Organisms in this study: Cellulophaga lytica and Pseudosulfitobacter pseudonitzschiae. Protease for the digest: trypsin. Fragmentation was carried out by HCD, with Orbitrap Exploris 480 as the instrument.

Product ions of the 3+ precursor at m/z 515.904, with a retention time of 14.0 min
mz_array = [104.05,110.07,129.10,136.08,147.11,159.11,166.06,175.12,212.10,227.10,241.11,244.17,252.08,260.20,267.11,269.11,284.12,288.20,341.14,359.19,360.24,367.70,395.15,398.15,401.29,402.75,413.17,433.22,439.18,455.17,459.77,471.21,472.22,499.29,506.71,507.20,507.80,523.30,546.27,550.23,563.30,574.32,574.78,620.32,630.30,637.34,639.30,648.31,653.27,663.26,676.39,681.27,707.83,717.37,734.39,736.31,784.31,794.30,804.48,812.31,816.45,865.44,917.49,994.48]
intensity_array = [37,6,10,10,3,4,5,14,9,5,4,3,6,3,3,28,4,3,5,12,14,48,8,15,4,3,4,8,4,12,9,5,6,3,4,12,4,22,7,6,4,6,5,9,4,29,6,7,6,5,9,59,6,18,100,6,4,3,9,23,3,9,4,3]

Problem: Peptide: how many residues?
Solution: Peptide length = 13 residues.

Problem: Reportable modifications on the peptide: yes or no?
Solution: Nope.

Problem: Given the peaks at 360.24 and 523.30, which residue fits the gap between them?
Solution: They sit 163.06 apart, and that matches tyrosine (Y) (residue mass 163.06).

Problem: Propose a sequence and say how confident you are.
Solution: MHEGPEMPNYGKR
Estimated probability: 0.99

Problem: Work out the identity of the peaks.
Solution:
y1	175.12
y3	360.24
y4	523.30
y5	637.34
y6	734.39
y6 2+	367.70
y7	865.44
y7 2+	433.22
y8	994.48
y9 2+	546.27
y10 2+	574.78
y11 2+	639.30
y12 2+	707.83
y12 3+	472.22
b2	269.11
b3	398.15
b4	455.17
b6	681.27
b6 2+	341.14
b7	812.31
y5-NH3	620.32
y6-NH3	717.37
y6-NH3 2+	359.19
y11-H2O 2+	630.30
b6-H2O	663.26
b7-H2O	794.30
a2	241.11
a6	653.27
a7	784.31
internal PN	212.10
internal PE	227.10
internal HE	267.11
internal EGP	284.12
internal EGPE	413.17
immonium M	104.05
immonium H	110.07
immonium Y	136.08